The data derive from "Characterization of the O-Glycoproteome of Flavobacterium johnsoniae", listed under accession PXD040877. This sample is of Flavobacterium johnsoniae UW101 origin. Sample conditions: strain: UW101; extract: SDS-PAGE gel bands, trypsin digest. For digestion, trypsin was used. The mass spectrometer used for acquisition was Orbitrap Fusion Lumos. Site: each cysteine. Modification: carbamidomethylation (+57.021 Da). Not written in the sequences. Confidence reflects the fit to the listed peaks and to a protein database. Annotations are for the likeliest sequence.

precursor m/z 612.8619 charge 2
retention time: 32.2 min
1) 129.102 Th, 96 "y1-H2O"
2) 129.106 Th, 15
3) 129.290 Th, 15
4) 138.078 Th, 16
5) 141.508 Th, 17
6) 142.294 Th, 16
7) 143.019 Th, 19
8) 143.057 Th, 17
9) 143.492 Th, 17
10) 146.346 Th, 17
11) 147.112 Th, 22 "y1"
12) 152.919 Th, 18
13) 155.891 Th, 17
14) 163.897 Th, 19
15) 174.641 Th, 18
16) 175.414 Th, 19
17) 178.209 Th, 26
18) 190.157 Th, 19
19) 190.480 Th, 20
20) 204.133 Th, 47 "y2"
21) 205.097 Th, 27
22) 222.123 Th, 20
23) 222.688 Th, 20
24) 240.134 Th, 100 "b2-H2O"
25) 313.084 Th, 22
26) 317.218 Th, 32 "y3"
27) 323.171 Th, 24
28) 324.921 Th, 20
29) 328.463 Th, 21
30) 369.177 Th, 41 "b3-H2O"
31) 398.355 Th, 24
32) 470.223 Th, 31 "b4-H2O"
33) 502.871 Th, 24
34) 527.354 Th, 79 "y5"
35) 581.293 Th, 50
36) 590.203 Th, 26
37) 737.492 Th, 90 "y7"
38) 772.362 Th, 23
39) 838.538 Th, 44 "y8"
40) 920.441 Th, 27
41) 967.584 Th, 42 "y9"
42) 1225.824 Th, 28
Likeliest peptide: EKETPLPLIGK (confidence 99%)
Mods: none; Calculated mass: 1223.7125 Da; Precursor mass error: -2.7 ppm; Explained intensity: 49%; Protein: Import component protein (Fjoh_1157, A5FKS7); Protein positions: 88-98